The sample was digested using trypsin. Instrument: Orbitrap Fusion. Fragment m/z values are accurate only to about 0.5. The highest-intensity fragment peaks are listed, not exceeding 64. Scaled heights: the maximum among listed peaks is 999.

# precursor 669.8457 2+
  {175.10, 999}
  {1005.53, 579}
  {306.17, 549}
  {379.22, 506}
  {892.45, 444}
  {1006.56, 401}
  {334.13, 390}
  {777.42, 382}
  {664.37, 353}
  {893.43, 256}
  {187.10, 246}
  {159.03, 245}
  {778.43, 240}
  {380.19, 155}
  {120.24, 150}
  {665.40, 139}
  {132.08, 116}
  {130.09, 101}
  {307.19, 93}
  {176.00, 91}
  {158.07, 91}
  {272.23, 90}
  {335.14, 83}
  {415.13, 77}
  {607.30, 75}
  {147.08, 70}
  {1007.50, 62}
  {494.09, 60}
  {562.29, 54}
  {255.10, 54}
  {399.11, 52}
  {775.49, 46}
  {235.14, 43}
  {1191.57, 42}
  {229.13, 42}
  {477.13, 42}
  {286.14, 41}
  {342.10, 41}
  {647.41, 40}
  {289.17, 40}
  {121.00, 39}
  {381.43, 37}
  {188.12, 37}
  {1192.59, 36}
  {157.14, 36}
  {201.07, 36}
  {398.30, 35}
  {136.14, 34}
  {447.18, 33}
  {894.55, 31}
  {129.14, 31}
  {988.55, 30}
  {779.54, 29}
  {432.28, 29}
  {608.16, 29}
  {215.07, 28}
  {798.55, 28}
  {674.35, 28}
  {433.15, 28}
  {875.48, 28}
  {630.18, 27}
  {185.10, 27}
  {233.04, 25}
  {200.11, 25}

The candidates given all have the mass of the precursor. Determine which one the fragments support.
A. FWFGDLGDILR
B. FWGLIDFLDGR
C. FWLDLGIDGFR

FWLDLGIDGFR, choice C. The number of matched b and y ions is 4 for A, 5 for B and 12 for C.

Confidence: 99%
Fragment assignments: 175.10 [y1]; 379.22 [y3]; 607.30 [y5]; 664.37 [y6]; 777.42 [y7]; 892.45 [y8]; 1005.53 [y9]; 1191.57 [y10]; 334.13 [b2]; 447.18 [b3]; 562.29 [b4]; 157.14 [y1-H2O]; 158.07 [y1-NH3]; 477.13 [y4-NH3]; 875.48 [y8-NH3]; 988.55 [y9-NH3]; 306.17 [a2]; 159.03 [imm W]; 380.19 [y3 M+1]; 608.16 [y5 M+1]; 665.40 [y6 M+1]; 778.43 [y7 M+1]; 893.43 [y8 M+1]; 1006.56 [y9 M+1]; 1192.59 [y10 M+1]